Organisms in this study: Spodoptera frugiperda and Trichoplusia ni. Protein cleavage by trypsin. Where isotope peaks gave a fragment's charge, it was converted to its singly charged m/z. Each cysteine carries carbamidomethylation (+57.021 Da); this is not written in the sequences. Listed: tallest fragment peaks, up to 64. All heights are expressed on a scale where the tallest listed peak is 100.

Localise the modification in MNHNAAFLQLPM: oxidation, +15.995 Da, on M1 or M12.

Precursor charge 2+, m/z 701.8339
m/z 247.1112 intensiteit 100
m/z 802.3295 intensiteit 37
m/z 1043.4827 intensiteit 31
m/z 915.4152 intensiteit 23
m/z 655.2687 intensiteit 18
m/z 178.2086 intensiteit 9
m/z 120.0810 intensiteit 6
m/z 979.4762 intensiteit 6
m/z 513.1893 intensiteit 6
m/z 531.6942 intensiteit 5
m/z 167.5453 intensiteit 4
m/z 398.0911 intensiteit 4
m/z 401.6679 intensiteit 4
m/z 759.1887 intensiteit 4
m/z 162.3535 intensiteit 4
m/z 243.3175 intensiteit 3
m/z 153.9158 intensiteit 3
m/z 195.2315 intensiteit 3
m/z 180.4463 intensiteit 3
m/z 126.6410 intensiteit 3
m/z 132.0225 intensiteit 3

The modification is placed on M1, which gives M(+15.99)NHNAAFLQLPM. M1 fits y2 at 247.1112, b7 at 802.3295 and b9 at 1043.4827; the alternative, M12, fails to.

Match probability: 0.98
Fragment ions: 247.1112 [y2], 802.3295 [b7], 1043.4827 [b9], 915.4152 [b8], 655.2687 [b6], 120.0810 [F immonium], 979.4762 [b9-CH4SO], 513.1893 [b4], 401.6679 [b7++]